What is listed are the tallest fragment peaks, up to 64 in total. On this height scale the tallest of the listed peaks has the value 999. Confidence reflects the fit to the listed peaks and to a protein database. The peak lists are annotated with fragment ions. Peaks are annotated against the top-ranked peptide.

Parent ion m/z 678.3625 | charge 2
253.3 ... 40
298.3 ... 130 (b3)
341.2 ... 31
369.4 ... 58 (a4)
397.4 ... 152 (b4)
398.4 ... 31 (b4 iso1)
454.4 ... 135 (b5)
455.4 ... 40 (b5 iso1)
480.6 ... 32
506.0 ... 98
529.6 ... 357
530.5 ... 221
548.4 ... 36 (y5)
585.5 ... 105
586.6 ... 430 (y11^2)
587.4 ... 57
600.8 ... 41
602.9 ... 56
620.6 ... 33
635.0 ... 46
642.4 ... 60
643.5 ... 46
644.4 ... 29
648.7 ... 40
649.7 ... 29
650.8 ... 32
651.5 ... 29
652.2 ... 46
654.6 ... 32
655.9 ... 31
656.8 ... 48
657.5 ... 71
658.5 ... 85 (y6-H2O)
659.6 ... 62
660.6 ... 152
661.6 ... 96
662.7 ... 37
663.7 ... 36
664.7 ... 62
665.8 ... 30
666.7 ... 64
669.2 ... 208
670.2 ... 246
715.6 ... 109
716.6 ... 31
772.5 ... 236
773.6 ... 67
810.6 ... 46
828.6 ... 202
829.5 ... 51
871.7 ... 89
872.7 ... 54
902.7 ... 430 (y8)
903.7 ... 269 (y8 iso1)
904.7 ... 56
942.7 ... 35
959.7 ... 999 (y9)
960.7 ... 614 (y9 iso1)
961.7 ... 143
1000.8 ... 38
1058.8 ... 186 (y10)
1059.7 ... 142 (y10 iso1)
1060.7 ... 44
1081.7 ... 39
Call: AIIVGPEQDANTK [0.99]
PTMs: none
Chemical formula: C58H98N16O21
Precursor error: +0.9 ppm
Explained intensity: 49%
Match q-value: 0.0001
From protein: Rab family GTPase (Rab11;A2-1, D8RCP6)
Protein positions: 197-209
Species: Selaginella moellendorffii
Order not shown by the fragments: A1-I2, P6-Q8, D9-K13

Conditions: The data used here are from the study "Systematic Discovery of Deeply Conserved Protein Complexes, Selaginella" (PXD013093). Derived from Selaginella moellendorffii. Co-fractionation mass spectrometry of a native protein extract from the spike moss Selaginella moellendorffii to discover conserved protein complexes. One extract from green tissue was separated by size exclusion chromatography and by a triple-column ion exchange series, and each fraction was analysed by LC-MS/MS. Sample conditions: run type: fraction series; material: green tissue; extract: native protein extract, size exclusion chromatography; fraction: SEC fraction 20. Digestion enzyme: trypsin. The experiment used Orbitrap Fusion Lumos as its mass spectrometer. Expect fragment mass errors of up to 0.5 m/z.